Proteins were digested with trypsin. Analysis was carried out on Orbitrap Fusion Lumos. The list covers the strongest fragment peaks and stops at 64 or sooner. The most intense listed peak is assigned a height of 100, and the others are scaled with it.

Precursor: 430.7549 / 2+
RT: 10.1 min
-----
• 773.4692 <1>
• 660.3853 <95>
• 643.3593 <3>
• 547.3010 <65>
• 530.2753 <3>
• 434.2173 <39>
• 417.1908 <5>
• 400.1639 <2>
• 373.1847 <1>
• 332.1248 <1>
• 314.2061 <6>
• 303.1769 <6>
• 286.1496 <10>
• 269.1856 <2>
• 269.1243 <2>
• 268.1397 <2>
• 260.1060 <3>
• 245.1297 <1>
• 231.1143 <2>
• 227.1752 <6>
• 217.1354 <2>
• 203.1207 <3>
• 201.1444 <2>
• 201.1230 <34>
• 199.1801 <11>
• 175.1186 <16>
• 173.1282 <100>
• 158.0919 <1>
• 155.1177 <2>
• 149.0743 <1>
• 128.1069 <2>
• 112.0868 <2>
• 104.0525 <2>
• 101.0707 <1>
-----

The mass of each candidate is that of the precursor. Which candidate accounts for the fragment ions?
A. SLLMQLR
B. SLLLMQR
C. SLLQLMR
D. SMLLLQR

It is B, SLLLMQR. Tally of matched b and y ions: 6 for A, 8 for B, 6 for C and 3 for D.

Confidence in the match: 99%
Ion assignments: 101.07 = imm(Q); 104.05 = imm(M); 112.09 = imm(R-NH3); 158.09 = y1-NH3; 173.13 = a2; 175.12 = y1; 199.18 = LL-CO internal; 201.12 = b2; 217.14 = LM-CO internal; 227.18 = LL internal; 245.13 = LM internal; 260.11 = MQ internal; 286.15 = y2-NH3; 303.18 = y2; 314.21 = b3; 417.19 = y3-NH3; 434.22 = y3; 530.28 = y4-NH3; 547.30 = y4; 643.36 = y5-NH3; 660.39 = y5; 773.47 = y6